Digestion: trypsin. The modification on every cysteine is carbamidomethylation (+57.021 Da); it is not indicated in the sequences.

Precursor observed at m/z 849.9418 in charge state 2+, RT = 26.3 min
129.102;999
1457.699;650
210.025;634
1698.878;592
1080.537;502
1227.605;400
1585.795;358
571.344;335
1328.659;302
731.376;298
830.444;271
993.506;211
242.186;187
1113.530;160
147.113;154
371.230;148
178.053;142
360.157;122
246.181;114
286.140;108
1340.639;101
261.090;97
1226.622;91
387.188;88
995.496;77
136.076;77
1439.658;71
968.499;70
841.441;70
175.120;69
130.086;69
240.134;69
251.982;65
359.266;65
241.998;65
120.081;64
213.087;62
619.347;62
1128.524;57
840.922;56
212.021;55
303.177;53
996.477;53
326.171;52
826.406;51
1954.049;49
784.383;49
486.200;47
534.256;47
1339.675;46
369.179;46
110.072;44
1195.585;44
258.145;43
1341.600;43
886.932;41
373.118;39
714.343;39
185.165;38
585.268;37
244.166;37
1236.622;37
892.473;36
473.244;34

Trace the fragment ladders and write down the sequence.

The precursor, m/z 849.9418 with charge state 2+, has neutral mass 1697.869 Da.

y ions read from the C-terminal end; the starting point is water plus a proton (19.018):
y1 147.113: +128.095 = K
y2 246.181: +99.068 = V
y3 359.266: +113.085 = L/I
y5 571.344: +212.078 = a gap (could be D + P, in either order)
y6 731.376: +160.032 = C(+57.02)
y7 830.444: +99.068 = V
y8 993.506: +163.062 = Y
y9 1080.537: +87.031 = S
y10 1227.605: +147.068 = F
y11 1328.659: +101.054 = T
y12 1457.699: +129.040 = E
y13 1585.795: +128.096 = K
The last y ion falls 113.08 short of MH+, which corresponds to L/I

For the b series, read from the N-terminus and start from a proton (1.007):
b2 242.186: +241.179 = a gap (could be K + L/I, in either order)
b3 371.230: +129.044 = E
b5 619.347: +248.117 = a gap (could be F + T, in either order)
b? 968.499: +349.152 = a gap (could be W + Y, in either order)

Sequence with mass gaps: LKETFSYVC[gap 212.078]LVK. Any L could be I.

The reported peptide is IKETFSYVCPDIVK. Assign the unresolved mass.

212.078 Da is PD, whose residues add up to 212.080.
Peptide mass: 1697.870 Da (calculated).

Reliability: 0.99
Ions assigned:
mz,ion
120.081,Imm-F
129.102,y_1-H2O+
130.086,y_1-NH3+
136.076,Imm-Y
147.113,y_1+
213.087,internal PD
240.134,internal KE-H2O
242.186,b_2+
246.181,y_2+
258.145,internal KE
326.171,internal PDI
359.266,y_3+
371.230,b_3+
373.118,internal CPD
486.200,internal CPDI
571.344,y_5+
619.347,b_5+
714.343,y_6-NH3+
731.376,y_6+
830.444,y_7+
968.499,b_8+
993.506,y_8+
1080.537,y_9+
1227.605,y_10+
1328.659,y_11+
1457.699,y_12+
1585.795,y_13+
1698.878,p+